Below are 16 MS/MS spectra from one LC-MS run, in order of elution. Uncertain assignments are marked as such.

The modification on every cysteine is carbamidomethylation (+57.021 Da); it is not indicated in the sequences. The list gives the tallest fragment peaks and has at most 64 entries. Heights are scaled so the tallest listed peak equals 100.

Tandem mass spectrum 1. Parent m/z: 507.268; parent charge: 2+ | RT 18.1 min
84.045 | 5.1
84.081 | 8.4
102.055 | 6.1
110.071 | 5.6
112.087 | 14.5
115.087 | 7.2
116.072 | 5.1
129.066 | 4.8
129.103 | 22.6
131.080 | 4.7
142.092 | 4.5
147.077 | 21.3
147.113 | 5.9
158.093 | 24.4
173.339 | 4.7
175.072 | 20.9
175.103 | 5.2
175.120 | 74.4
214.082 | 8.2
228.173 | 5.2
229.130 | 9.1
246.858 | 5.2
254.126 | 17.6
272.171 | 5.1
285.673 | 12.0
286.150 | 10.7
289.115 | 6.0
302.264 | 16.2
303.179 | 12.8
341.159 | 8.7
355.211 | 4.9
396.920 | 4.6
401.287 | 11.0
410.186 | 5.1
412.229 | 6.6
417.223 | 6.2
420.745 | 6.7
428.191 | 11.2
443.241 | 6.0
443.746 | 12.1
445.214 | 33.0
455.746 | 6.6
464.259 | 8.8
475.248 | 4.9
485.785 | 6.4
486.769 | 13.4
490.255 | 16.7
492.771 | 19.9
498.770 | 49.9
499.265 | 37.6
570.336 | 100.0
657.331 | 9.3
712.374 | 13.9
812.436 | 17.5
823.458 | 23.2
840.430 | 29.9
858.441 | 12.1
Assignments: none
Likeliest peptide: unknown
Seems to contain ions of: SSGGRPAVGAR (2+), giving b2 175.072, y1 175.120, b4 289.115, y3 303.179, b5 445.214, y6 570.336, b8 712.374, b10 840.430

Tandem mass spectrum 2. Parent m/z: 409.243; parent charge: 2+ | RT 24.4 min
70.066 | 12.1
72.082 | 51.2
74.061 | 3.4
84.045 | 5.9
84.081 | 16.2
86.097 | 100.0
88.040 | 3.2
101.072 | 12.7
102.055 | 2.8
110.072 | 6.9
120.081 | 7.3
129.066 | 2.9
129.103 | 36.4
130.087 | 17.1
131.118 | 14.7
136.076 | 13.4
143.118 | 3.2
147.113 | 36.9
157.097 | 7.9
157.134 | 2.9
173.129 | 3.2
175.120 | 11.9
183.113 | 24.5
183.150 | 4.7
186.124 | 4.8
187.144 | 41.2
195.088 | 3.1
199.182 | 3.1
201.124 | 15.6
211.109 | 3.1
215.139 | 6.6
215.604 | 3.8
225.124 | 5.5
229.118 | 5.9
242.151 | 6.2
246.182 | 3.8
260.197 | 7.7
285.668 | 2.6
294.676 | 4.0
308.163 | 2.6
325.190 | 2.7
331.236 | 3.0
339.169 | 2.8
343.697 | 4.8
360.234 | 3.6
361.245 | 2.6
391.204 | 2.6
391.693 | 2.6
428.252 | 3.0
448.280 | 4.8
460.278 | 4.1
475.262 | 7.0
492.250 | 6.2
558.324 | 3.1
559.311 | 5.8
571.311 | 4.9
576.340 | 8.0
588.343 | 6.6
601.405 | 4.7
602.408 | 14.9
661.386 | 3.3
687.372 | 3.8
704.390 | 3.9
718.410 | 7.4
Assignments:
74.061,immonium T
84.045,immonium Q-NH3
84.081,immonium K-NH3
86.097,immonium L/I
101.072,immonium Q
129.103,y1-H2O
130.087,y1-NH3
147.113,y1
225.124,b2-NH3
242.151,b2
260.197,y2
343.697,y6-H2O^2+
361.245,y3
448.280,y4
558.324,y5-H2O
559.311,y5-NH3
576.340,y5
687.372,y6-NH3
704.390,y6
Likeliest peptide: LQQSTLK
Confidence in the match: 0.95
Alternative assignments: none close

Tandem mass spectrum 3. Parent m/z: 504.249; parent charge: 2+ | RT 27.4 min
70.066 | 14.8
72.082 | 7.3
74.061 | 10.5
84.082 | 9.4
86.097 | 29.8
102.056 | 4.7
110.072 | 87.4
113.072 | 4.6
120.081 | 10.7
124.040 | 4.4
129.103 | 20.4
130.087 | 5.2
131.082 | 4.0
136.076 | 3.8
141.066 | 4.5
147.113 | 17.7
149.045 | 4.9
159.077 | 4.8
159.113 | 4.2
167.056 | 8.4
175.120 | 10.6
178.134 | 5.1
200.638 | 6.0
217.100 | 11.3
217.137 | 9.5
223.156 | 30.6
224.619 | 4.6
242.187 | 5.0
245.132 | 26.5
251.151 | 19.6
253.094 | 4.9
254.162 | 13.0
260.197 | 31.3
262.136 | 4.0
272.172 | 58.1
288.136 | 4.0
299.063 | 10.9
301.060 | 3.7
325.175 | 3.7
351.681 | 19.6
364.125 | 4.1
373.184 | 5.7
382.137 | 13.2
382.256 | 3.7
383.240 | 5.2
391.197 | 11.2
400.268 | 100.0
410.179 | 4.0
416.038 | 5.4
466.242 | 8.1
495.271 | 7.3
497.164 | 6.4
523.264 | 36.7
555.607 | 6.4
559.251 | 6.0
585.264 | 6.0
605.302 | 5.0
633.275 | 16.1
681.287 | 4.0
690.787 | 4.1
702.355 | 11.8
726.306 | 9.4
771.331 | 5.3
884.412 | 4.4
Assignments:
70.066,immonium P
74.061,immonium T
120.081,immonium F
175.120,y1
217.100,b2-H2O
288.136,b3-H2O
351.681,y8^2+
605.302,y7
702.355,y8
Likeliest peptide: FSAPGSGTGAR
Confidence in the match: 0.60
Alternative assignments: none close

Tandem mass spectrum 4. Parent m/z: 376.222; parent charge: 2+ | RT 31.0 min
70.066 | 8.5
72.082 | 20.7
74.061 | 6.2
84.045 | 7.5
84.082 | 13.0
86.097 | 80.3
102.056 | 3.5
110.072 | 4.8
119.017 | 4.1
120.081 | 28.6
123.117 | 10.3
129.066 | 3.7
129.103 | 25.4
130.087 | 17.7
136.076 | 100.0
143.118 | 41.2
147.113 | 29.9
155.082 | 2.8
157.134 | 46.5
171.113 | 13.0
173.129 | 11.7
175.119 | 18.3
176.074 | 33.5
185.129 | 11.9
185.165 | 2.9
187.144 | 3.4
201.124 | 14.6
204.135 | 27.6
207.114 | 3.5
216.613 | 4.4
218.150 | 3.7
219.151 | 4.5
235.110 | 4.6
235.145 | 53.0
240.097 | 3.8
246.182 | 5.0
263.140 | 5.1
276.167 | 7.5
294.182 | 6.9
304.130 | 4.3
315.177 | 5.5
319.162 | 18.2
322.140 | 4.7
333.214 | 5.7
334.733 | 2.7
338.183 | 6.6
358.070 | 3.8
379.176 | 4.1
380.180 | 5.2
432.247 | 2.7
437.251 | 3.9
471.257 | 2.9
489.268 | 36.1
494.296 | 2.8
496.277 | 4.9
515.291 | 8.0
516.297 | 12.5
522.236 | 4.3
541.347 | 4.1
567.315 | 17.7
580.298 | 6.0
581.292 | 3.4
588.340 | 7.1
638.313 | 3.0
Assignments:
72.082,immonium V
84.082,immonium K-NH3
86.097,immonium L/I
129.103,y1-H2O
130.087,y1-NH3
136.076,immonium Y
147.113,y1
157.134,a2
185.129,b2
246.182,y2
304.130,int AYS-H2O
322.140,int AYS
333.214,y3
496.277,y4
567.315,y5
Likeliest peptide: ALAYSVK
Confidence in the match: 0.85
Alternative assignments: none close

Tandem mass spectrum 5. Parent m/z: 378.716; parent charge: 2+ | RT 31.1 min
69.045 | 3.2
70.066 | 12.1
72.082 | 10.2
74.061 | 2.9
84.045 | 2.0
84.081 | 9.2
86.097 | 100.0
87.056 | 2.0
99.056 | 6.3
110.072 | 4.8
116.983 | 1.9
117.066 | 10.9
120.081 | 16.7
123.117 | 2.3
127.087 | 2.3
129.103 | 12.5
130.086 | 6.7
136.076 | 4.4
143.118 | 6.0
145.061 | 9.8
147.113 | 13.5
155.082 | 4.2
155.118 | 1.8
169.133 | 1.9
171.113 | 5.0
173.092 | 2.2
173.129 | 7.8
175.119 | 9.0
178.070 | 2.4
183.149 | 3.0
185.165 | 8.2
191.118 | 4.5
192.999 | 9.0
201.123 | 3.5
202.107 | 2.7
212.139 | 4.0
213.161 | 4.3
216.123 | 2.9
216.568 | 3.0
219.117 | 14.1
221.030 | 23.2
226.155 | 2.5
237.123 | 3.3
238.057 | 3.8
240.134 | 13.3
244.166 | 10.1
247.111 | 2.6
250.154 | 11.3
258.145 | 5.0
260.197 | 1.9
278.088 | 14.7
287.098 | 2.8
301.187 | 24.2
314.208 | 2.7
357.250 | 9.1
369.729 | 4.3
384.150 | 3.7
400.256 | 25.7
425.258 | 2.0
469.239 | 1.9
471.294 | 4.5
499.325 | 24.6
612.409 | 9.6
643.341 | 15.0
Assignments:
70.066,immonium P
84.081,immonium K-NH3
86.097,immonium L/I
87.056,immonium N
129.103,y1-H2O
130.086,y1-NH3
143.118,a2
147.113,y1
171.113,b2
258.145,a3
260.197,y2
287.098,int GDN
357.250,y3
384.150,int GDNP
471.294,y4
643.341,y6
Likeliest peptide: LGDNPLK
Confidence in the match: 0.95
Alternative assignments: none close
Probable co-eluting peptide: GSLVVGPK (2+), giving b2 145.061, y2 244.166, y3 301.187, y4 400.256, y5 499.325, y6 612.409

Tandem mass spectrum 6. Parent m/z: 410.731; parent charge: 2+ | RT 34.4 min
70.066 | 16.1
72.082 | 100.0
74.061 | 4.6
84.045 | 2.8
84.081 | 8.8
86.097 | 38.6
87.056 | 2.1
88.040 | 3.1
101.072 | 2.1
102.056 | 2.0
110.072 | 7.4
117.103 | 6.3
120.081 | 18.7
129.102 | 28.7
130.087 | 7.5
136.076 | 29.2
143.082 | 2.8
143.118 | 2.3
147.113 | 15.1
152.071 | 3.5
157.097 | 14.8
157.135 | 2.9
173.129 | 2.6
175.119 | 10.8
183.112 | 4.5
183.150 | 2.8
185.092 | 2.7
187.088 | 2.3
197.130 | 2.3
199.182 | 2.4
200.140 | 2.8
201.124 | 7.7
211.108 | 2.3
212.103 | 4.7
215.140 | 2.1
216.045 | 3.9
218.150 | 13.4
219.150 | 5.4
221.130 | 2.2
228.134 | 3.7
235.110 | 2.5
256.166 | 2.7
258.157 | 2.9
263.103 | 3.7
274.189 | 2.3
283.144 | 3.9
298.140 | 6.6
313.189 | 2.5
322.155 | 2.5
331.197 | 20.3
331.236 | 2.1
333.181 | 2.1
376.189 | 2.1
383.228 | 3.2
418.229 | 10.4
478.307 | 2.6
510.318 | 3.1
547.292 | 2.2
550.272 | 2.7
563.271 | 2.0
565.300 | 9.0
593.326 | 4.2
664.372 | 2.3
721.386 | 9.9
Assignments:
72.082,immonium V
84.045,immonium Q-NH3
84.081,immonium K-NH3
86.097,immonium L/I
88.040,immonium D
101.072,immonium Q
120.081,immonium F
129.102,y1-H2O
130.087,y1-NH3
147.113,y1
200.140,a2
201.124,y2-NH3
211.108,b2-NH3
218.150,y2
228.134,b2
235.110,int DF-CO
263.103,int DF
331.236,y3
376.189,int DFI
478.307,y4
593.326,y5
721.386,y6
Likeliest peptide: VQDFIAK
Confidence in the match: 0.95
Alternative assignments: none close

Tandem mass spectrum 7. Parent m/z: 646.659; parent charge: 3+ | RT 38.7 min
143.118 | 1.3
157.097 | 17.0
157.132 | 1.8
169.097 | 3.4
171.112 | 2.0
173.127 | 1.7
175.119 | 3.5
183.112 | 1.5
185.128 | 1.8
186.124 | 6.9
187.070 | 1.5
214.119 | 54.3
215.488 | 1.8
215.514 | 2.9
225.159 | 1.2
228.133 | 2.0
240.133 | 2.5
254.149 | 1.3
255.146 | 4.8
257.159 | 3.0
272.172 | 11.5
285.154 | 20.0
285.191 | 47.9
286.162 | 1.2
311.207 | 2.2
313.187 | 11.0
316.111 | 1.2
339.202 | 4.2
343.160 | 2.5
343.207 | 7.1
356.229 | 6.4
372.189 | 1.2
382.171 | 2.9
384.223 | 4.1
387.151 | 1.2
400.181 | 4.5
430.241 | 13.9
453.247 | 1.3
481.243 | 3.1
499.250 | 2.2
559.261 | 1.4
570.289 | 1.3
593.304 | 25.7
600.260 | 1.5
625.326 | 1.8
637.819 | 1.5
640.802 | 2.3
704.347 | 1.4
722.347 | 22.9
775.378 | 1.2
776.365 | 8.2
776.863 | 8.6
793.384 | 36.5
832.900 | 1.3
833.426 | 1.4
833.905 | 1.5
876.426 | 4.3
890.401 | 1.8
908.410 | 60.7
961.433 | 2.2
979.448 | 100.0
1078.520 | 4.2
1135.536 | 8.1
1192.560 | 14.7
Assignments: none
Likeliest peptide: unidentified

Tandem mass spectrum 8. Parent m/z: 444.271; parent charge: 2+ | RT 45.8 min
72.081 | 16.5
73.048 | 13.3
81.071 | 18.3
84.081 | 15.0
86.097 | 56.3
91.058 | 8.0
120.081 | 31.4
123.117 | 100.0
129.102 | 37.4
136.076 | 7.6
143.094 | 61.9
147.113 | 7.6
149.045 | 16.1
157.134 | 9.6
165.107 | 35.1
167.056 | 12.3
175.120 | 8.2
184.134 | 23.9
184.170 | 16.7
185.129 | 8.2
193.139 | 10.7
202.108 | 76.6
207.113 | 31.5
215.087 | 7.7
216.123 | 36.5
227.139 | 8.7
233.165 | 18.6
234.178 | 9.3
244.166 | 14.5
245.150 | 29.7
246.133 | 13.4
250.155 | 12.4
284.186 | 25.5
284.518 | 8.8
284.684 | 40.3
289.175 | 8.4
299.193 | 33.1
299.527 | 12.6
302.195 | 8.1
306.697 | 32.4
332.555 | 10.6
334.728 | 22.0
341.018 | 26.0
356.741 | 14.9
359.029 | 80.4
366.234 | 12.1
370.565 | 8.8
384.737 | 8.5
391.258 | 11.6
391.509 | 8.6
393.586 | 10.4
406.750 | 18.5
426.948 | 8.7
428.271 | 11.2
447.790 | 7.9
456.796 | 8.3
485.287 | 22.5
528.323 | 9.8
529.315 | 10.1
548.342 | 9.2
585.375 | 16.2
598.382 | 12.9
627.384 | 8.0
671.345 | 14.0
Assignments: none
Likeliest peptide: no reliable match

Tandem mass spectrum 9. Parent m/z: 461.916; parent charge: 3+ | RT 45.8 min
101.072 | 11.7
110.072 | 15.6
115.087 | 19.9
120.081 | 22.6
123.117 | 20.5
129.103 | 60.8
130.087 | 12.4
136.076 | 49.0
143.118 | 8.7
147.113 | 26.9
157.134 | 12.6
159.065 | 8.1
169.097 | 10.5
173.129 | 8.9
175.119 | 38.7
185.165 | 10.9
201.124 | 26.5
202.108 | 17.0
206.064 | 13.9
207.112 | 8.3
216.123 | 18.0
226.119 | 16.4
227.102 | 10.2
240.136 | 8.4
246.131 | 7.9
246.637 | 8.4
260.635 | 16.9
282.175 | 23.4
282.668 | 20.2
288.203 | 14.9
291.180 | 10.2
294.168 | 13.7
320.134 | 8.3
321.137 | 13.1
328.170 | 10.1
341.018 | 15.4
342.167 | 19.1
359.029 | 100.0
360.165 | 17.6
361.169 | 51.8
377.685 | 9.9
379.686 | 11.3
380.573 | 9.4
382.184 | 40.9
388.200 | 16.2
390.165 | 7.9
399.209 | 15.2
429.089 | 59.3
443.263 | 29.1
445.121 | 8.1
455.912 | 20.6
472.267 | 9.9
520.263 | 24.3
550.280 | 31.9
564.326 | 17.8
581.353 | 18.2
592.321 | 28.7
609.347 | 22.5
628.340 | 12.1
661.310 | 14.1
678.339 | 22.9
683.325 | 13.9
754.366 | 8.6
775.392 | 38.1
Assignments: none
Likeliest peptide: no reliable match

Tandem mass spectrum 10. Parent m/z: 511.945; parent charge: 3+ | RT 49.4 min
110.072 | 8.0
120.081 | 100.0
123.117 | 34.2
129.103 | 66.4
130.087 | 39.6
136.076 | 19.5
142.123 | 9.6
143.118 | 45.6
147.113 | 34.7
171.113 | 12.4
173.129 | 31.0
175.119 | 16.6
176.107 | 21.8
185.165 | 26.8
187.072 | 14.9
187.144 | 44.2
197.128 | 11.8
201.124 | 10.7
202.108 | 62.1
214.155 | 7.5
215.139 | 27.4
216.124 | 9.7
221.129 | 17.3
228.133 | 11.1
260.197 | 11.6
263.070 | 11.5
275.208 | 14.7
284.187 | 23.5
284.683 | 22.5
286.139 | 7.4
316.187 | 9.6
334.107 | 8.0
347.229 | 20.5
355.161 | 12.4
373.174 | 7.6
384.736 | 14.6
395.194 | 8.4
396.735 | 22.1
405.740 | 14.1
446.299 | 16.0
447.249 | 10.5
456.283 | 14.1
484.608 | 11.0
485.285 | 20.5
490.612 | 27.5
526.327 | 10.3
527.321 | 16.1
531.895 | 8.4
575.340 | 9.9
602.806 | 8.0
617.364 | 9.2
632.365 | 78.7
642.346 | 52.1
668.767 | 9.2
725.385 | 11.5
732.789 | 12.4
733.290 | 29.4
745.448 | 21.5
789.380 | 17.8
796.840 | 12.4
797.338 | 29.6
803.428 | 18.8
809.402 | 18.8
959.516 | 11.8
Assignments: none
Likeliest peptide: no reliable match

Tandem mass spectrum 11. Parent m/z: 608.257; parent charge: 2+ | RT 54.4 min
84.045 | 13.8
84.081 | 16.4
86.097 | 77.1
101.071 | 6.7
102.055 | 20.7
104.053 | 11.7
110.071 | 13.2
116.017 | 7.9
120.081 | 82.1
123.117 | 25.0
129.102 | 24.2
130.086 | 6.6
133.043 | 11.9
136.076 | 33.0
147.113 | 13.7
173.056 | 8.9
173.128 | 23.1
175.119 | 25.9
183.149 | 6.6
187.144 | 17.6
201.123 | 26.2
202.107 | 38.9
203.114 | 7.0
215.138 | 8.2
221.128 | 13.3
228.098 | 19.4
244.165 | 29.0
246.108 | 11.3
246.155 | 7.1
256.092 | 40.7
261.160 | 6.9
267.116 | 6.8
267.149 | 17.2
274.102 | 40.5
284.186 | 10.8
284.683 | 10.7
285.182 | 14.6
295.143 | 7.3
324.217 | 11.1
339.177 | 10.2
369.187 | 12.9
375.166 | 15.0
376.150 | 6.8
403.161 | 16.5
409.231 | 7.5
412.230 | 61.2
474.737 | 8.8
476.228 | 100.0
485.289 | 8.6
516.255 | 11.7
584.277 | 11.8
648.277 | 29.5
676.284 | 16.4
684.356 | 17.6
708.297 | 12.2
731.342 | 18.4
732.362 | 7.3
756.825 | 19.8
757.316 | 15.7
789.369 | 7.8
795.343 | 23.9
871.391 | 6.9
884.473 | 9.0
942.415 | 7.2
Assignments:
104.053,immonium M
120.081,immonium F
173.056,b2
175.119,y1
246.108,a3
256.092,b3-H2O
274.102,b3
403.161,b4-H2O
412.230,y4-CH4SO
476.228,y4
584.277,y6-CH4SO
648.277,y6
731.342,y7-CH4SO
795.343,y7
942.415,y8
Likeliest peptide: DGTFFGDPGM[+15.9949]R
Confidence in the match: 0.85
Alternative assignments: none close

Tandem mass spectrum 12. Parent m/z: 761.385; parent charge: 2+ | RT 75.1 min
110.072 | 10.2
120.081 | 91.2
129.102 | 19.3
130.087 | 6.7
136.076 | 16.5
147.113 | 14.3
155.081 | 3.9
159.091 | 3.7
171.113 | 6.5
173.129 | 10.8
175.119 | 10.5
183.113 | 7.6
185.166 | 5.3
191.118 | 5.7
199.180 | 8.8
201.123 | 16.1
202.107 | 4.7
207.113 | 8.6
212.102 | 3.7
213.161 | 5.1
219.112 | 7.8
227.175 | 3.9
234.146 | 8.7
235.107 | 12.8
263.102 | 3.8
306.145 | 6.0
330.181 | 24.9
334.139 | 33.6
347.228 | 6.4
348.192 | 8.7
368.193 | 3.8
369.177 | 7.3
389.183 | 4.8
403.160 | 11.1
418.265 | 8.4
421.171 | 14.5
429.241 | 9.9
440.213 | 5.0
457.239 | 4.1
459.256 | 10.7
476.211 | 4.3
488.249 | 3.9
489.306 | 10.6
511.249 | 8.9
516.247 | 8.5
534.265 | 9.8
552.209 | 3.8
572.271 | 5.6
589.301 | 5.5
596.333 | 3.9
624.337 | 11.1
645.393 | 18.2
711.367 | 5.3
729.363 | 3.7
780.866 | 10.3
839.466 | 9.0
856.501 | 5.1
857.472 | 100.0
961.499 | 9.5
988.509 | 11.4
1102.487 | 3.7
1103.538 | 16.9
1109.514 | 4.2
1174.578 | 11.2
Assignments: none
Likeliest peptide: none found

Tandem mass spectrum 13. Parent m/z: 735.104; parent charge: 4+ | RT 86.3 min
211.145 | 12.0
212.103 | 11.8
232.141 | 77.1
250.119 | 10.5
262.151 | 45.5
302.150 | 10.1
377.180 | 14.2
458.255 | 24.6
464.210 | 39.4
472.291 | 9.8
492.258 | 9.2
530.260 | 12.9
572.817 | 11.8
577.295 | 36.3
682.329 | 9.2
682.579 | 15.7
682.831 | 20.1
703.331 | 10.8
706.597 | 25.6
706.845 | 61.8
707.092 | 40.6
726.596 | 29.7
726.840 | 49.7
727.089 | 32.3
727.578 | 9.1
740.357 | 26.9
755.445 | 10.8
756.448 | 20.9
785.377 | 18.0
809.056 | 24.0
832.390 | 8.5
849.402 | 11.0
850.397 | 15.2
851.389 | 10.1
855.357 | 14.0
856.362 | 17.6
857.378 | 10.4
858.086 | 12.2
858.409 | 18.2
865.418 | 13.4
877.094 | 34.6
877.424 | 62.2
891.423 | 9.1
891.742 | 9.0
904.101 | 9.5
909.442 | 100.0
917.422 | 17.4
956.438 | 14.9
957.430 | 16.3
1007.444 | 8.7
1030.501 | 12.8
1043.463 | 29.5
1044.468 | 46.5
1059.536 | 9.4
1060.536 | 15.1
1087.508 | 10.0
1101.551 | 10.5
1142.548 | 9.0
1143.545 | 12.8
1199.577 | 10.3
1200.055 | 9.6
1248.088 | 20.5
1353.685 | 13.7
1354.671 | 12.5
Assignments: none
Likeliest peptide: not identified

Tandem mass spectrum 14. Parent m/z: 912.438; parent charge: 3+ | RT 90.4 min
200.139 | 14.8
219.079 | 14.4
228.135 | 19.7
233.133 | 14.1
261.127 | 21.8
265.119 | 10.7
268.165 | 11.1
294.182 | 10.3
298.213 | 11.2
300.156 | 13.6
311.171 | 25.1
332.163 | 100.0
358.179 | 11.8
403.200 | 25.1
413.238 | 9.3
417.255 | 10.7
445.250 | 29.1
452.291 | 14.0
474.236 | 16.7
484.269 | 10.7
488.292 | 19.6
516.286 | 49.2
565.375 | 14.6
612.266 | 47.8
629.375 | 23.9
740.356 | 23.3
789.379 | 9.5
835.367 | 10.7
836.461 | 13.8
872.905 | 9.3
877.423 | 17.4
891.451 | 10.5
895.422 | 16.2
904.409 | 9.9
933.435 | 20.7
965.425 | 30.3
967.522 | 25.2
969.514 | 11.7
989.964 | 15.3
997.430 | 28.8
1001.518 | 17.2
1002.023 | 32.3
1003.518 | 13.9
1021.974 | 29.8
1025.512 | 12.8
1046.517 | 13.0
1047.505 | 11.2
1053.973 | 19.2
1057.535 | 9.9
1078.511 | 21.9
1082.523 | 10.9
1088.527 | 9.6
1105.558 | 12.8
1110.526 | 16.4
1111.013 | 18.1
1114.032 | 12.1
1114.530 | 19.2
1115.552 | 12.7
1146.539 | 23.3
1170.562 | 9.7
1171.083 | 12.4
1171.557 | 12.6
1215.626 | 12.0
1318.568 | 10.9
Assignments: none
Likeliest peptide: not identified

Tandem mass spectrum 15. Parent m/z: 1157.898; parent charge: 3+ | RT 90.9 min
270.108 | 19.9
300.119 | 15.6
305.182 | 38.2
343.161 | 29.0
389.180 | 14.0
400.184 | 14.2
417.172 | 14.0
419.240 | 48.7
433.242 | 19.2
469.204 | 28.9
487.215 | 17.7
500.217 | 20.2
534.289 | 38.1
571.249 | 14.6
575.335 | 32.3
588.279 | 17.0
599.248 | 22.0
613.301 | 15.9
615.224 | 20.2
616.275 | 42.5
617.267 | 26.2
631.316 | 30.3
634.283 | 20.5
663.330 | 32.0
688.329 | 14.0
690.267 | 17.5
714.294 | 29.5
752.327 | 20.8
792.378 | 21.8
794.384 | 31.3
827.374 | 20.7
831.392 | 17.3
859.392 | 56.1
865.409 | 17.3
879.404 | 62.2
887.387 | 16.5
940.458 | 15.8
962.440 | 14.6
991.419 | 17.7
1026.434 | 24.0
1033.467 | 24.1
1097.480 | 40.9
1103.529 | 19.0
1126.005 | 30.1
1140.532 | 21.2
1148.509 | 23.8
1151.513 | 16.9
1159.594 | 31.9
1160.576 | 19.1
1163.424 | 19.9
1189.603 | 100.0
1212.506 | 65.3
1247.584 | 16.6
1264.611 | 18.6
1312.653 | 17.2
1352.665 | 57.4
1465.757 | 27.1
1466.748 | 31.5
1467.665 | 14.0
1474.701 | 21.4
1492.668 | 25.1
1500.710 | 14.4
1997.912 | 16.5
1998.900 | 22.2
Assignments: none
Likeliest peptide: no peptide assigned

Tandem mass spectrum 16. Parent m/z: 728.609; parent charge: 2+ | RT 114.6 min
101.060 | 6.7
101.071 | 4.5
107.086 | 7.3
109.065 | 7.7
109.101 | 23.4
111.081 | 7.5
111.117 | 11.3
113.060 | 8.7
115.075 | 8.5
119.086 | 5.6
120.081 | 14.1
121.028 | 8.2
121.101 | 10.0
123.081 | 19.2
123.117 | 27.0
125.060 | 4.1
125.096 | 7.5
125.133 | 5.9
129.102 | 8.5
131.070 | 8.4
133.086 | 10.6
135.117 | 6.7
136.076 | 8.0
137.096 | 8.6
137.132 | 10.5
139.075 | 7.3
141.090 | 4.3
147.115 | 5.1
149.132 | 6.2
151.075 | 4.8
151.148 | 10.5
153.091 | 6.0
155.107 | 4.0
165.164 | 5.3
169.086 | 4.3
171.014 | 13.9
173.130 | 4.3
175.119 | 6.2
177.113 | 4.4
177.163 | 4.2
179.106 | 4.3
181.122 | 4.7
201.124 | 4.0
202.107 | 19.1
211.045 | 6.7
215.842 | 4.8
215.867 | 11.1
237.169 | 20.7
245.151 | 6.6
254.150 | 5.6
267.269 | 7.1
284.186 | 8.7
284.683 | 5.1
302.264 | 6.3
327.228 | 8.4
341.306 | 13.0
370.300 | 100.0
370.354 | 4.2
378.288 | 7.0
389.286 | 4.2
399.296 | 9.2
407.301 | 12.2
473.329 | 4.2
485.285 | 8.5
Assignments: none
Likeliest peptide: unknown

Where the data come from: Species sampled: Ectocarpus siliculosus. Experimental condition: strain: Ec32; material: histones from isolated nuclei; extract: acid-extracted histones, SDS-PAGE gel band, protease digest. The proteins underwent trypsin digestion. Precursors were fragmented using HCD; instrument: Q Exactive HF-X.